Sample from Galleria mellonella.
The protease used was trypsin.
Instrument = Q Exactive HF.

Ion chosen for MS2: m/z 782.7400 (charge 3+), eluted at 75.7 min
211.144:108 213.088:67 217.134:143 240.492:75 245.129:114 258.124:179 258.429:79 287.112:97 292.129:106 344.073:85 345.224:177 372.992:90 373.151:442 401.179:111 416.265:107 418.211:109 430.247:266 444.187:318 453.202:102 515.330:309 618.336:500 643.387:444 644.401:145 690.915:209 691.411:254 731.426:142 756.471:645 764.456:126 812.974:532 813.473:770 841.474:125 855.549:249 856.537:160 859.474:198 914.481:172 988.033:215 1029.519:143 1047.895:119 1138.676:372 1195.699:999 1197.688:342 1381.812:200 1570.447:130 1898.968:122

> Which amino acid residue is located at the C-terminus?
Arginine (R)

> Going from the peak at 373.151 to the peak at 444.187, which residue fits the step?
That is a gap of 71.036, so it matches alanine (A) (residue mass 71.037).

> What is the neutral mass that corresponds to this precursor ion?
2345.198 Da; that is (m/z − 1.00728) times 3.

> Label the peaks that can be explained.
345.224 is y3, 416.265 is y4, 515.330 is y5, 643.387 is y6, 756.471 is y7, 855.549 is y8, 1138.676 is y10, 1195.699 is y11, 690.915 is y12++, 764.456 is y13++, 812.974 is y14++, 373.151 is b3, 444.187 is b4, 213.088 is internal-DP, 217.134 is internal-PF-CO, 245.129 is internal-PF, 258.124 is internal-AW, 430.247 is internal-PFK[+57.0215], 691.411 is y12++ iso1, 813.473 is y14++ iso1

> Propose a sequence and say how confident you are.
{"DAWAYDPFK[+57.0215]GPWVLQVAGLR": "90%"}

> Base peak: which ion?
m/z: 1195.699 | Ion: y11 | Description: the last 11 residues (GPWVLQVAGLR), charge 1+

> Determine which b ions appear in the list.
b3 and b4.

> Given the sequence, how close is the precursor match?
m/z (calc) = 782.7392; error = +1.1 ppm.

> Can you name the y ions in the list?
y3, y4, y5, y6, y7, y8, y10, y11, y12, y13 and y14.